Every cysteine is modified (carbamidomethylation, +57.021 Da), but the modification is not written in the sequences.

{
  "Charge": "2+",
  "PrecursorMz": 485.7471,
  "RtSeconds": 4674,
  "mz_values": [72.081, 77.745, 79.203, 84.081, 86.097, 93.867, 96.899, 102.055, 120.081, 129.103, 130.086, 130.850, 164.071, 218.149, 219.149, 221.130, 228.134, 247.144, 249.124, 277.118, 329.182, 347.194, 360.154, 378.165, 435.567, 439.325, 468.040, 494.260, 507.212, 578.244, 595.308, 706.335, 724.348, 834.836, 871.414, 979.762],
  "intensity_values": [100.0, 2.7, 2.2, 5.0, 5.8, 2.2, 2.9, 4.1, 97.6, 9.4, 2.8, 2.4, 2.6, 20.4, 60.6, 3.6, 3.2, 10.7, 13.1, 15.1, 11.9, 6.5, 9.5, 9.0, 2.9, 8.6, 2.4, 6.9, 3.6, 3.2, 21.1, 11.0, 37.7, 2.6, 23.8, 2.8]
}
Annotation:
m/z 218.149: y2 +AK
m/z 347.194: y3 +E
m/z 494.260: y4 +F
m/z 595.308: y5 +T
m/z 724.348: y6 +E
m/z 871.414: y7 +F
m/z 247.144: b2 +VF
m/z 129.103: y1-18
m/z 130.086: y1-17
m/z 329.182: y3-18
m/z 706.335: y6-18
m/z 219.149: a2
m/z 221.130: internal TF-28
m/z 249.124: internal TF
m/z 277.118: internal FE
m/z 360.154: internal FET-18
m/z 378.165: internal FET
m/z 72.081: Imm-V
m/z 84.081: Imm-K-17
m/z 102.055: Imm-E
m/z 120.081: Imm-F
Candidates:
* VFETFEAK (prob. 99%)
Mods: none
Precursor mass error: -1.1 ppm
Share of listed intensity explained: 91%
Bond coverage: 6 of 7
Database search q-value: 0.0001
Taxon: Rattus norvegicus

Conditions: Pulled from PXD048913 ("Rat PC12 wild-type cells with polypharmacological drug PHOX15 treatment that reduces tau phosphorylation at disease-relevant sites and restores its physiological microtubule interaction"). Organism of origin: Rattus norvegicus. Protease for the digest: trypsin. The instrument in this experiment was Q Exactive.